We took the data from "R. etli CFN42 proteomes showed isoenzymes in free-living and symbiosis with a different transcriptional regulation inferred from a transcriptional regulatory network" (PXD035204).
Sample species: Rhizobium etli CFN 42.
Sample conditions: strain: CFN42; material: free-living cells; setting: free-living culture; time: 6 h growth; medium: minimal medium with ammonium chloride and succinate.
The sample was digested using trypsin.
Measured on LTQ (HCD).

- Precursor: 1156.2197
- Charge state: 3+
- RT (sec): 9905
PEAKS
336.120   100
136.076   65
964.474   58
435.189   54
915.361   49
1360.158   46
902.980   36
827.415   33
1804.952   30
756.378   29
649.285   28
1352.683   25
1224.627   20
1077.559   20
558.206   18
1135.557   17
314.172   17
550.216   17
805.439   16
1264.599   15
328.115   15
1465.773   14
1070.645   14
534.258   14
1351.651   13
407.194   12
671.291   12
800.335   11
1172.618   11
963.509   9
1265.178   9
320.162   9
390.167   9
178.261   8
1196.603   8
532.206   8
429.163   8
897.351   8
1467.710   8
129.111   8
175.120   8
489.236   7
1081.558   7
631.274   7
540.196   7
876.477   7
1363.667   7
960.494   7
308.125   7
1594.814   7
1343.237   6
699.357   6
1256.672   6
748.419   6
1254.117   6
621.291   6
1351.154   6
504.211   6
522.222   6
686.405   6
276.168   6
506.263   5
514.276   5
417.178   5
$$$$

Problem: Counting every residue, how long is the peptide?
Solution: Peptide length = 31 residues.

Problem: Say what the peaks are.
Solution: 136.076 is Imm-Y, 175.120 is y1, 276.168 is y2, 308.125 is a3, 314.172 is int. VVD, 320.162 is int. GYV, 328.115 is int. PDD, 336.120 is b3, 407.194 is a4, 417.178 is b4-H2O, 429.163 is int. PDDT, 435.189 is b4, 506.263 is a5, 514.276 is y4, 534.258 is b5, 558.206 is int. PDDTE, 621.291 is a6, 631.274 is b6-H2O, 649.285 is b6, 671.291 is int. PDDTEL, 699.357 is y6, 756.378 is y7, 827.415 is y8, 902.980 is y16^2, 960.494 is y17^2, 964.474 is y9, 1077.559 is y10, 1081.558 is y19^2, 1196.603 is y21^2, 1224.627 is y11, 1254.117 is y22^2, 1351.154 is y24-H2O^2, 1351.651 is y24-NH3^2, 1352.683 is y12, 1360.158 is y24^2, 1465.773 is y13, 1594.814 is y14, 1804.952 is y16

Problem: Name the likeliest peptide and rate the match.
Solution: DGYVVDVPDDTELEDPLEIQFIHAGGQTHTR - confident, 99%

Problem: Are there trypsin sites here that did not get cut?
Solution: The peptide contains none.